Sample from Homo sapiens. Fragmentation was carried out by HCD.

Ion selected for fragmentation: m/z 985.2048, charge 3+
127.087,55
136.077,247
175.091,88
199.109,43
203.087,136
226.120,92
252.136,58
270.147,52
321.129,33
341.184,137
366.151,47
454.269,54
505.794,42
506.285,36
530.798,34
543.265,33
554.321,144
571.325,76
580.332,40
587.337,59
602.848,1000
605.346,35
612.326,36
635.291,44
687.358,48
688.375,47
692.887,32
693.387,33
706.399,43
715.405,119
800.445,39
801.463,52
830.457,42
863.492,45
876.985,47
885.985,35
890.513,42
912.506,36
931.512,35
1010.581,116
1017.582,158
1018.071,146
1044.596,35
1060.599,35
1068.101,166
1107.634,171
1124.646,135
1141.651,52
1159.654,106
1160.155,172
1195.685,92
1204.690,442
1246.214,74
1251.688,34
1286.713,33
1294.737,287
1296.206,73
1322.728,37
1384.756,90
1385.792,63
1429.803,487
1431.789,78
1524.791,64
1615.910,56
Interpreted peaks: 136.077 Imm-Y, 175.091 a2, 199.109 internal PT, 203.087 b2, 226.120 internal PQ, 252.136 internal PTA-H2O, 270.147 internal PTA, 341.184 internal PTAA, 366.151 b3, 454.269 internal PTAAI, 505.794 y8^2+, 554.321 y9^2+, 602.848 y10^2+, 605.346 internal PIAHSV, 635.291 b6, 687.358 y5, 715.405 y12^2+, 800.445 y6, 863.492 y24^3+, 876.985 y15^2+, 912.506 y16^2+, 1010.581 y8, 1017.582 y18^2+, 1068.101 y19^2+, 1107.634 y9, 1124.646 y20^2+, 1160.155 y21^2+, 1195.685 y22^2+, 1204.690 y10, 1246.214 y23^2+, 1294.737 y24^2+, 1429.803 y12, 1524.791 b15, 1615.910 y14
Best candidate: AMYPTAAITPIAHSVPQPPPLLQQQQR, probability 99%
Chemical formula: C133H213N37O37S
Calculated mass: 2952.5644 Da
Precursor error: +9.5 ppm
Bonds covered: 17 of 26
From protein: CUGBP Elav-like family member 5 (CELF5, Q8N6W0)
Protein positions: 368-394
Organism: Homo sapiens
Neutral mass: 2952.593 Da
Order not fixed by the main ion series: A1-M2, P10-I11, S14-V15, P16-Q17, P20-L21, Q23-R27